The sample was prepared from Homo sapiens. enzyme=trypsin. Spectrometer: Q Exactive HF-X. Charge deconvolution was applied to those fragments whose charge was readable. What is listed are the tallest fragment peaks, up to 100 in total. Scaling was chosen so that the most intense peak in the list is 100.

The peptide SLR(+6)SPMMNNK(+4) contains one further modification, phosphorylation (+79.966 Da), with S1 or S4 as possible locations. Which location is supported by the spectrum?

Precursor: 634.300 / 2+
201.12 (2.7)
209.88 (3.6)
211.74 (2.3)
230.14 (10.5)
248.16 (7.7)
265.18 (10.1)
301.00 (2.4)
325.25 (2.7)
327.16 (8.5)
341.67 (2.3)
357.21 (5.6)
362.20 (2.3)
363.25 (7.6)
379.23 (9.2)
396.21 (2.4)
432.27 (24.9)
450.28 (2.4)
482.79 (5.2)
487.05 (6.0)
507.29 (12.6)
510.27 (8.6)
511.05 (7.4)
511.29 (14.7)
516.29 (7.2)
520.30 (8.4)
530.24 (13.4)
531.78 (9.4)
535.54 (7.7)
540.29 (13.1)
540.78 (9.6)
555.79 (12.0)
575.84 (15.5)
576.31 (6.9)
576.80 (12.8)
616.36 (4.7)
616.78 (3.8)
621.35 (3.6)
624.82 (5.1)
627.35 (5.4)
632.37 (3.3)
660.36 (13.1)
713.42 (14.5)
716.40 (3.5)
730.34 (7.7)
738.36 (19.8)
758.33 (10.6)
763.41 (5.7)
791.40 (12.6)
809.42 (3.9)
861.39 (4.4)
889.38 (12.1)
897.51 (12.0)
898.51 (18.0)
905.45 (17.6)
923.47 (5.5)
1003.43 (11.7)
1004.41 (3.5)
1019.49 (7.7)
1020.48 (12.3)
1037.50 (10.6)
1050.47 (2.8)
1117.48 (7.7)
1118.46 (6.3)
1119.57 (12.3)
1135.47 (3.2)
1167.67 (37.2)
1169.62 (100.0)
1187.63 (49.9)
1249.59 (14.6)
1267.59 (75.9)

The evidence from b2 at 201.12 and b3 at 363.25 fits S4 and not S1. S4 carries the modification: SLR(+6)S(ph)PMMNNK(+4).

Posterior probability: 0.99
Explained peaks:
265.18 → y2
379.23 → y3
510.27 → y4
738.36 → y6
201.12 → b2
363.25 → b3
530.24 → b4
758.33 → b6
889.38 → b7
1003.43 → b8
1117.48 → b9
248.16 → y2-NH3
362.20 → y3-NH3
1050.47 → y8-NH3
432.27 → b4-H3PO4
660.36 → b6-H3PO4
791.40 → b7-H3PO4
396.21 → b7-H3PO4^2
905.45 → b8-H3PO4
1019.49 → b9-H3PO4
730.34 → a6
861.39 → a7